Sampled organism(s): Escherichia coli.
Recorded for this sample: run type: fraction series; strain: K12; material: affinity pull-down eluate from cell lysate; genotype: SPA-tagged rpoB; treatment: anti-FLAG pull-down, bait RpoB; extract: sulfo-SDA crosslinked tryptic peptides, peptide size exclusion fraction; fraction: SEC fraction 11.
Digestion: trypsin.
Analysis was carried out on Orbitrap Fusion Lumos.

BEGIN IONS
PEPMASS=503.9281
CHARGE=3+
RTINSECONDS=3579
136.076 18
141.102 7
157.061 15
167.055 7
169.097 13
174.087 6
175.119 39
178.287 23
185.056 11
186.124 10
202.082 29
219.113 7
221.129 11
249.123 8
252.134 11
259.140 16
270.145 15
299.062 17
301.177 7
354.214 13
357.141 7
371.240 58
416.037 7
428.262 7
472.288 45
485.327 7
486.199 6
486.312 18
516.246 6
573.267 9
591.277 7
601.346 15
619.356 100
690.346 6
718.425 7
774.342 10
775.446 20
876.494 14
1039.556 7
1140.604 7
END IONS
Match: SNPATYTGVFTPVR
Estimated confidence: 0.99
Mods: none; Theoretical neutral mass: 1508.7623 Da; Mass error: +0.1 ppm; Intensity explained: 76%; Protein match: UvrABC system protein A (uvrA, Q8X5U9); Protein positions: 699-712; Taxon: Escherichia coli; Neutral mass: 1508.762 Da
Fragment assignments:
175.119: y1+
371.240: y3+
186.124: y3++
472.288: y4+
619.356: y5+
718.425: y6+
775.446: y7+
876.494: y8+
1039.556: y9+
1140.604: y10+
202.082: b2+
354.214: y3-NH3+
601.346: y5-H2O+
301.177: y5-H2O++
185.056: b2-NH3+
774.342: b8-H2O+
174.087: a2+
141.102: internal PA-CO
169.097: internal PA
221.129: internal FT-CO
249.123: internal FT
252.134: internal PAT-H2O
270.145: internal PAT
591.277: internal PATYTG
136.076: immonium Y